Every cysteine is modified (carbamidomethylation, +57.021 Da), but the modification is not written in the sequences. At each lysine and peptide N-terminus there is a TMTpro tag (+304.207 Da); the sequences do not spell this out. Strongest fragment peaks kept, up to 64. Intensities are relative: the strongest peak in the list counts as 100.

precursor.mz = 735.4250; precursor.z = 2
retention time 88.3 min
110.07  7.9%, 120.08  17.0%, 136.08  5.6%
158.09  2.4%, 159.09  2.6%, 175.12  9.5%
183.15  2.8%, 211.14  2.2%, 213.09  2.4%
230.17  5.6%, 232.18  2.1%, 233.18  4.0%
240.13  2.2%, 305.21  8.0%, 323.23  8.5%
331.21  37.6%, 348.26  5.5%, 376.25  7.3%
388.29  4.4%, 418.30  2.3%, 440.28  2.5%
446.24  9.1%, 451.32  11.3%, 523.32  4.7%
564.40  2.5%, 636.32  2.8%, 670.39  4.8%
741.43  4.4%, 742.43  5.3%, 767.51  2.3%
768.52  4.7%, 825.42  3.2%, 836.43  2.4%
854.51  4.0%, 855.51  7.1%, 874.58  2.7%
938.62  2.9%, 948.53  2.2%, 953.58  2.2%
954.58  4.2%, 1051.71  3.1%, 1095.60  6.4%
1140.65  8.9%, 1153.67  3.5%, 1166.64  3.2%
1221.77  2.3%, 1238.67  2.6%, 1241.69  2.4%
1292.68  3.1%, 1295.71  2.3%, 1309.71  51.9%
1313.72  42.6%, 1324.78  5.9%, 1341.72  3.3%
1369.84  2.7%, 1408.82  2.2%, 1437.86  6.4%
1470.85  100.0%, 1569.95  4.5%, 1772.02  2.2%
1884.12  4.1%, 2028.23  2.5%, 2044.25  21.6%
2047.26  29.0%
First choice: AFFALVAN[Deamidated]GVR
Reliability: very strong, 99%
Matched intensity: 21%; Protein: Protein kinase AMP-activated non-catalytic subunit gamma 2 (Prkag2, A0A140UHX4); Protein's organism: Rattus norvegicus; Measured neutral mass: 1468.835 Da; Order not shown by the fragments: G9-V10
Fragment matches:
331.21  y3+
120.08  F immonium
175.12  y1+
446.24  y4+
305.21  tag ion
376.25  b1+
348.26  a1+
670.39  b3+
523.32  b2+
741.43  b4+
854.51  b5+
158.09  y1-NH3+
953.58  b6+

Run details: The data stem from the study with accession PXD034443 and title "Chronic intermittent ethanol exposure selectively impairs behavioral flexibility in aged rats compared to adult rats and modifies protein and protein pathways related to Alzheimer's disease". This sample is of Rattus norvegicus origin. The sample: material: hippocampus; time: aged (70 weeks old at start); tmt mix: ethanol gavage and water gavage rats; fraction: 19. Cleavage enzyme: trypsin. The instrument was Q Exactive HF.